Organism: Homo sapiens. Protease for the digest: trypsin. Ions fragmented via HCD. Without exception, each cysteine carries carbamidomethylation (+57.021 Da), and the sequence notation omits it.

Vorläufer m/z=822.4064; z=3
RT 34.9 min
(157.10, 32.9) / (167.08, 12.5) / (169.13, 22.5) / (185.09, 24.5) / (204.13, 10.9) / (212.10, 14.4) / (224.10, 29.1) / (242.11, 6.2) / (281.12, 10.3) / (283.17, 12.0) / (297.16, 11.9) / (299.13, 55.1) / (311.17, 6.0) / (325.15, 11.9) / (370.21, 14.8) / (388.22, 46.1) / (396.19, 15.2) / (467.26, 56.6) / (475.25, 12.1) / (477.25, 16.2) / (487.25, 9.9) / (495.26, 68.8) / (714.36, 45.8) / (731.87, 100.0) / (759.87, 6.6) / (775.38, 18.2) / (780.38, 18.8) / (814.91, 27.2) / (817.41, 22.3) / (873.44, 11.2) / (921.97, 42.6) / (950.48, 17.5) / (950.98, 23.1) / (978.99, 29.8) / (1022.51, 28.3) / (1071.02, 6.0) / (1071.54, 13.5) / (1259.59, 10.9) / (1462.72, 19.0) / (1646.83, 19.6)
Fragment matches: y2+ +GK 204.13, y4+ +PS 388.22, y5+ +S 475.25, y9+ 817.41, y10++ +R 487.25, y14+ 1462.72, y14++ 731.87, y15++ +S 775.38, y16+ +P 1646.83, y18++ +PV 921.97, y19++ +G 950.48, y20++ +G 978.99, y21++ +S 1022.51, y22++ +P 1071.02, y22+++ 714.36, b3+ +(pyro)-QNV 325.15, b17++ 873.44, y4-H2O+ 370.21, y16-H2O++ 814.91, a3+ 297.16, PS-CO internal 157.10, PS-H2O internal 167.08, PS internal 185.09, GGP internal 212.10, PSG-H2O internal 224.10, PSG internal 242.11, PSGG internal 299.13, NVP internal 311.17, PSGGP internal 396.19, PSGGPV internal 495.26, y19++ M+1 950.98
Top hit: (pyro)-QNVPSGGPVPSPQTYRPSSASPSGK
Match probability: 99%
Molecular formula: C106H165N31O37 | Cleavages seen: 14 of 24 | Source protein: Protein PRRC2B (PRRC2B, Q5JSZ5) | Location: 2143-2167 | Protein's organism: Homo sapiens | Neutral mass: 2464.197 Da | Residues the ladder does not order: Q1-V3, P8-V9, P12-Y15, S18-A20, P22-S23, G24-K25